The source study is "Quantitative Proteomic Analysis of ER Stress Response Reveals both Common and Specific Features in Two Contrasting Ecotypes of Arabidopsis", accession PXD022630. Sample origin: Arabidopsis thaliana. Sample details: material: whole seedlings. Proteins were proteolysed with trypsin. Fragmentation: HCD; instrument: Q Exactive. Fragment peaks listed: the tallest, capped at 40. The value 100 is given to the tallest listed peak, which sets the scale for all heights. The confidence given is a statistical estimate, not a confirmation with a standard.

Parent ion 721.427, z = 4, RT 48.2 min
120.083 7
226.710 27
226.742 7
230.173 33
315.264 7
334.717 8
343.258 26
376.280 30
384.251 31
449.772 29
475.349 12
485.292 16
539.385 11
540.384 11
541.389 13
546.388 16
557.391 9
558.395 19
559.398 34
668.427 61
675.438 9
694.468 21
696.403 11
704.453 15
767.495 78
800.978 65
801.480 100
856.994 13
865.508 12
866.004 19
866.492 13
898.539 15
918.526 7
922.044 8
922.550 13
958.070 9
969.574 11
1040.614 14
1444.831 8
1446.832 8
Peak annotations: 801.480: y10^2+i, 767.495: b5, 800.978: y10^2, 668.427: b4, 230.173: whole tag, 376.280: y1, 343.258: b1, 866.004: y11^2+i, 546.388: y3, 898.539: b6, 1040.614: b8, 922.550: y12^2+i, 866.492: y11^2+2i, 856.994: y11-NH3^2, 475.349: y2, 865.508: y11^2, 969.574: b7, 539.385: b3, 675.438: y4, 922.044: y12^2, 315.264: a1, 918.526: y6
Candidates: {"[TMT6plex]-IPVEVMAALEPIK[TMT6plex]DNEEAVK[TMT6plex]": "secure"}
Modified residues: a TMT 6/10/11-plex tag on the N-terminus, a TMT 6/10/11-plex tag on K13 and a TMT 6/10/11-plex tag on K20
Calculated monoisotopic mass: 2881.6443 Da
Explained intensity: 67%
Bond coverage: 14 of 19
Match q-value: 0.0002
Residues whose order the peaks leave open: P2-V3, P11-D14, N15-E16